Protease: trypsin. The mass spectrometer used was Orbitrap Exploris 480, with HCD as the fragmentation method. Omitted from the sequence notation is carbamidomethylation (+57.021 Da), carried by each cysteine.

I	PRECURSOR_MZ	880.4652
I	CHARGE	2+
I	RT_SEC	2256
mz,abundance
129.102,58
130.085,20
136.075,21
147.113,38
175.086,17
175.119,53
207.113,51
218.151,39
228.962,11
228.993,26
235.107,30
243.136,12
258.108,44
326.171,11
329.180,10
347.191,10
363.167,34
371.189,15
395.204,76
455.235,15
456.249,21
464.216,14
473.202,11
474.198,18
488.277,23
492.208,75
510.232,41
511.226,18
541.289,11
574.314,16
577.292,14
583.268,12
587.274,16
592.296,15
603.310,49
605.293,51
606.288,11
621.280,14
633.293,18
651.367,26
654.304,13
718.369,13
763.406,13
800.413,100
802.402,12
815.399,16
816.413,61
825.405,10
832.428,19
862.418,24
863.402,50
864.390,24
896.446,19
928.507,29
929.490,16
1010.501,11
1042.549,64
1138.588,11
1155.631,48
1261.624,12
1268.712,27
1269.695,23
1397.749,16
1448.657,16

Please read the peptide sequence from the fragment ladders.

For the precursor at m/z 880.4652 in charge state 2+, the neutral mass is 1758.916 Da.

Stepping through the y ions from the C-terminus, beginning from water plus a proton (19.018):
y1 147.113: +128.095 = K
y2 218.151: +71.038 = A
y3 347.191: +129.040 = E
y5 574.314: +227.123 = tentatively A + R, or L/I + N, or Q + V, order unknown
y7 800.413: +226.099 = tentatively E + P, order unknown
y8 928.507: +128.094 = K
y9 1042.549: +114.042 = N
y10 1155.631: +113.082 = L/I
y11 1268.712: +113.081 = L/I
y12 1397.749: +129.037 = E
From the last y ion to the intact peptide (MH+): 362.17 = an unread stretch

Here is the b series, read from the N-terminus and starting from a proton (1.007):
b2 235.107: +234.100 = tentatively A + Y, or F + S, or H + P, order unknown
b3 363.167: +128.060 = Q
b4 492.208: +129.041 = E
b5 605.293: +113.085 = L/I
b6 718.369: +113.076 = L/I
b7 832.428: +114.059 = N

What the steps support is <gap 234.100>QELLNK<gap 226.099><gap 227.123>EAK; they leave the rest open. Any L could be I.

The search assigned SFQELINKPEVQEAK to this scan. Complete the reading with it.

234.100 Da is SF, whose residues add up to 234.100.
226.099 Da is PE, whose residues add up to 226.095.
227.123 Da is VQ, whose residues add up to 227.127.
The peptide's calculated mass is 1758.915 Da.

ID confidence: 99%
Annotated peaks: 147.113 is y(1)+ +K, 218.151 is y(2)+ +A, 347.191 is y(3)+ +E, 574.314 is y(5)+ +VQ, 800.413 is y(7)+ +PE, 928.507 is y(8)+ +K, 1042.549 is y(9)+ +N, 1155.631 is y(10)+ +I, 1268.712 is y(11)+ +L, 1397.749 is y(12)+ +E, 763.406 is y(13)++ +Q, 235.107 is b(2)+ +SF, 363.167 is b(3)+ +Q, 492.208 is b(4)+ +E, 605.293 is b(5)+ +L, 718.369 is b(6)+ +I, 832.428 is b(7)+ +N, 129.102 is y(1)-H2O+, 130.085 is y(1)-NH3+, 329.180 is y(3)-H2O+, 456.249 is y(8)-NH3++, 1138.588 is y(10)-NH3+, 474.198 is b(4)-H2O+, 587.274 is b(5)-H2O+, 815.399 is b(7)-NH3+, 207.113 is a(2)+, 464.216 is a(4)+, 577.292 is a(5)+, 258.108 is QE internal, 326.171 is PEV internal, 371.189 is QEL internal, 583.268 is PEVQE internal, 654.304 is PEVQEA internal